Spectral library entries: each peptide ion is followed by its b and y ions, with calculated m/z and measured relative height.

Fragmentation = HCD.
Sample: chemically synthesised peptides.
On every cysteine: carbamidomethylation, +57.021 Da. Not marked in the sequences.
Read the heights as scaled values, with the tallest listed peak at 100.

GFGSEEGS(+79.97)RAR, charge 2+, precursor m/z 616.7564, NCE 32
<pre>
(175.119 | 100) (y1)
(205.097 | 23) (b2)
(246.156 | 9) (y2)
(262.119 | 9) (b3)
(349.151 | 5) (b4)
(402.257 | 8) (y3)
(486.201 | 4) (y8^2)
(514.711 | 9) (y9^2)
(607.236 | 3) (b6)
(626.277 | 6) (y5)
(755.320 | 3) (y6)
(1028.416 | 7) (y9)
</pre>

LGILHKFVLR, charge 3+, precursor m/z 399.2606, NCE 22
<pre>
(171.113 | 4) (b2)
(284.197 | 1) (b3)
(331.721 | 3) (y5^2)
(387.271 | 2) (y3)
(400.250 | 9) (y6^2)
(456.793 | 13) (y7^2)
(513.335 | 16) (y8^2)
(534.340 | 8) (y4)
(541.845 | 100) (y9^2)
(662.435 | 4) (y5)
(799.494 | 2) (y6)
</pre>

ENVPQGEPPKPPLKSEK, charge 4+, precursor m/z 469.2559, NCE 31
<pre>
(147.113 | 33) (y1)
(244.093 | 47) (b2)
(343.161 | 12) (b3)
(351.213 | 5) (y6^2)
(363.187 | 9) (y3)
(374.229 | 26) (y10^3)
(399.740 | 77) (y7^2)
(463.787 | 5) (y8^2)
(491.282 | 7) (y4)
(511.287 | 72) (y14^3)
(512.313 | 16) (y9^2)
(560.840 | 100) (y10^2)
(568.273 | 2) (b5)
(625.294 | 5) (b6)
(653.872 | 21) (y12^2)
(701.419 | 26) (y6)
(717.901 | 14) (y13^2)
(766.428 | 5) (y14^2)
(798.472 | 70) (y7)
(1023.620 | 5) (y9)
(1120.672 | 5) (y10)
</pre>

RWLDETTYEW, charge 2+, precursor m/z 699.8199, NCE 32
<pre>
(205.097 | 100) (y1)
(334.140 | 8) (y2)
(343.188 | 3) (b2)
(456.272 | 9) (b3)
(571.299 | 48) (b4)
(700.341 | 42) (b5)
(801.389 | 20) (b6)
(902.437 | 68) (b7)
(1065.500 | 50) (b8)
(1194.543 | 75) (b9)
</pre>

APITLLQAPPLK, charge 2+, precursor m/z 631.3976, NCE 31
<pre>
(147.113 | 15) (y1)
(169.097 | 35) (b2)
(260.197 | 5) (y2)
(282.181 | 11) (b3)
(357.250 | 9) (y3)
(383.229 | 13) (b4)
(454.302 | 100) (y4)
(496.313 | 7) (b5)
(525.340 | 26) (y5)
(595.879 | 12) (y11^2)
(609.397 | 6) (b6)
(653.398 | 13) (y6)
(737.456 | 10) (b7)
(766.482 | 37) (y7)
(808.493 | 11) (b8)
(879.566 | 20) (y8)
(980.614 | 44) (y9)
(1093.698 | 13) (y10)
</pre>

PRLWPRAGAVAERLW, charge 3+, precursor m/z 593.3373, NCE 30
<pre>
(205.097 | 100) (y1)
(254.161 | 24) (b2)
(318.181 | 22) (y2)
(403.743 | 40) (b6^2)
(439.261 | 6) (b7^2)
(474.282 | 15) (y3)
(552.825 | 12) (b10^2)
(553.325 | 27) (b4)
(588.343 | 74) (b11^2)
(603.325 | 12) (y4)
(613.344 | 22) (y11^2)
(652.865 | 28) (b12^2)
(674.362 | 38) (y5)
(706.383 | 22) (y12^2)
(762.925 | 71) (y13^2)
(773.430 | 19) (y6)
(901.489 | 16) (y8)
(972.526 | 17) (y9)
</pre>

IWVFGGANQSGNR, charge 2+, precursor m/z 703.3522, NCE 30
<pre>
(175.119 | 2) (y1)
(300.171 | 90) (b2)
(346.183 | 3) (y3)
(399.239 | 20) (b3)
(433.215 | 7) (y4)
(504.236 | 7) (y10^2)
(553.771 | 3) (y11^2)
(561.274 | 3) (y5)
(646.810 | 3) (y12^2)
(675.317 | 8) (y6)
(746.354 | 6) (y7)
(803.375 | 17) (y8)
(860.397 | 62) (y9)
(1007.465 | 100) (y10)
(1106.534 | 67) (y11)
(1292.613 | 2) (y12)
</pre>

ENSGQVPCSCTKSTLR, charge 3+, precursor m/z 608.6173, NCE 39
<pre>
(175.119 | 24) (y1)
(244.093 | 9) (b2)
(288.203 | 4) (y2)
(389.251 | 6) (y3)
(476.283 | 24) (y4)
(476.748 | 13) (y8^2)
(556.763 | 42) (y9^2)
(604.378 | 15) (y5)
(605.289 | 100) (y10^2)
(654.824 | 11) (y11^2)
(705.425 | 20) (y6)
(865.456 | 21) (y7)
(952.488 | 66) (y8)
(1112.519 | 35) (y9)
(1209.571 | 58) (y10)
</pre>

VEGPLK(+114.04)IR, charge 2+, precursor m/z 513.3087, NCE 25
<pre>
(175.119 | 18) (y1)
(229.118 | 48) (b2)
(286.140 | 8) (b3)
(288.203 | 14) (y2)
(370.742 | 15) (y5^2)
(399.253 | 83) (y6^2)
(463.775 | 19) (y7^2)
(530.341 | 10) (y3)
(643.425 | 4) (y4)
(738.414 | 6) (b6)
(740.478 | 17) (y5)
(797.499 | 100) (y6)
(851.499 | 4) (b7)
(926.542 | 13) (y7)
</pre>

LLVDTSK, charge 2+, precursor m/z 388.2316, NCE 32
<pre>
(147.113 | 24) (y1)
(227.175 | 25) (b2)
(234.145 | 47) (y2)
(335.193 | 69) (y3)
(450.219 | 49) (y4)
(549.288 | 100) (y5)
(662.372 | 43) (y6)
</pre>